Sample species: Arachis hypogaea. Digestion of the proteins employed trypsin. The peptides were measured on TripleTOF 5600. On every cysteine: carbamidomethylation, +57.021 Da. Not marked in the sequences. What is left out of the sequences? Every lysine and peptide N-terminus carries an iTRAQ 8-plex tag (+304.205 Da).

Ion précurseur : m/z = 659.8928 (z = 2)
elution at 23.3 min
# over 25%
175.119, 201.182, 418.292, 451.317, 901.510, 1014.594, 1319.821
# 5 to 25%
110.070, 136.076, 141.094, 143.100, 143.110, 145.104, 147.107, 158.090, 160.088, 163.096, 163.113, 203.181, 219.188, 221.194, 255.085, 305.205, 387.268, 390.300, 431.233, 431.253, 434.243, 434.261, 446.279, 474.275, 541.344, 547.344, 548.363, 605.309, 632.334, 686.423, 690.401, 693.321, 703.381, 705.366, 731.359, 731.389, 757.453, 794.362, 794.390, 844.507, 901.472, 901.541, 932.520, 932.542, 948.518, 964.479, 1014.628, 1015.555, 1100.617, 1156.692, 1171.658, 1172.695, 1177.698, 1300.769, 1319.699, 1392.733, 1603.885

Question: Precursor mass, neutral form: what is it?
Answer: Computed: 1317.771 Da. Method: (m/z − 1.00728) × 2.

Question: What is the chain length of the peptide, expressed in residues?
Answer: 10 residues.

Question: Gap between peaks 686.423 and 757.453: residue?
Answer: Measured gap 71.030 versus residue mass 71.037: a match to alanine (A).

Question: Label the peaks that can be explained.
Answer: y1 +R at 175.12; y3 +VL at 387.27; y6 +GIE at 686.42; y7 +A at 757.45; y9 +GS at 901.51; b1 +L at 418.29; b5 at 690.40; b7 +IE at 932.54; y1-NH3 at 158.09; a1 at 390.30

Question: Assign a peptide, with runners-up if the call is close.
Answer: LGSAGIEVLR
Match confidence: high, 99%

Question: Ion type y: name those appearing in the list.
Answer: y1, y3, y6, y7 and y9.

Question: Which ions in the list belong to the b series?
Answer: b1, b5 and b7.

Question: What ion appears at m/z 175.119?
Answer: At m/z 175.119: y1, corresponding to the last residue (R), charge 1+.